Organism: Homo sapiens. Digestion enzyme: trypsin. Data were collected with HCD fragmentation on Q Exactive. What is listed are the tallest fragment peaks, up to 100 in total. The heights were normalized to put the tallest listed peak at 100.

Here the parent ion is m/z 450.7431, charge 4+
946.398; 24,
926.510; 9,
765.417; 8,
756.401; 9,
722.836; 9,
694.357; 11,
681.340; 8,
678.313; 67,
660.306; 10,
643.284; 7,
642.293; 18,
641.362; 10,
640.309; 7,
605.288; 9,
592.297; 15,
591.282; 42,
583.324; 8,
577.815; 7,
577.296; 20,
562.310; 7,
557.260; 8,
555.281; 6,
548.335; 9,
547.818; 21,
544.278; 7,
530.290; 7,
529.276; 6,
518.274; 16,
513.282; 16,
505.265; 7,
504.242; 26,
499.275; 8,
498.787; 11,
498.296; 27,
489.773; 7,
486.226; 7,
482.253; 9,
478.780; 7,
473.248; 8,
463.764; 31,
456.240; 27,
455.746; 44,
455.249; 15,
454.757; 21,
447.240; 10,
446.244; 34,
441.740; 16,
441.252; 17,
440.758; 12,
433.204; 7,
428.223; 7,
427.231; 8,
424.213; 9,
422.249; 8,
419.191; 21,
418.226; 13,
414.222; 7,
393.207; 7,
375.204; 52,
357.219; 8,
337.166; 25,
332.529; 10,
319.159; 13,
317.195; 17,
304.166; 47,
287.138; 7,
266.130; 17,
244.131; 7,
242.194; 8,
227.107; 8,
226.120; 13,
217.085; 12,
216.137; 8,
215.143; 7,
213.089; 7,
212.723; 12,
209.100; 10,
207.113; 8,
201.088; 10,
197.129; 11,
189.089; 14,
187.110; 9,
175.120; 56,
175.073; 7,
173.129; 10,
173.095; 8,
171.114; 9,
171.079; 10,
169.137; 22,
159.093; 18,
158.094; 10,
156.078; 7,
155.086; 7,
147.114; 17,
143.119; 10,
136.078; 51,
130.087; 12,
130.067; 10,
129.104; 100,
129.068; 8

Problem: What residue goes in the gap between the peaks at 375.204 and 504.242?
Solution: They sit 129.038 apart, and that matches glutamate (E) (residue mass 129.043).

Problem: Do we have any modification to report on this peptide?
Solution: Modifications to report: none.

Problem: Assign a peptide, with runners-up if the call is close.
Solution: QRLDKDGIPVSSEAER
Conf.: 99%
Other candidates: nothing close

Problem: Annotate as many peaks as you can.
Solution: 158.094 is y1-NH3+, 175.120 is y1+, 287.138 is y2-NH3+, 304.166 is y2+, 357.219 is int. LDK, 375.204 is y3+, 446.244 is parent-H2O++++, 454.757 is b8-H2O++, 455.249 is b8-NH3++, 463.764 is b8++, 486.226 is y4-H2O+, 504.242 is y4+, 513.282 is b4+, 591.282 is y5+, 641.362 is b5+, 660.306 is y6-H2O+, 678.313 is y6+, 756.401 is b6+, 926.510 is b8+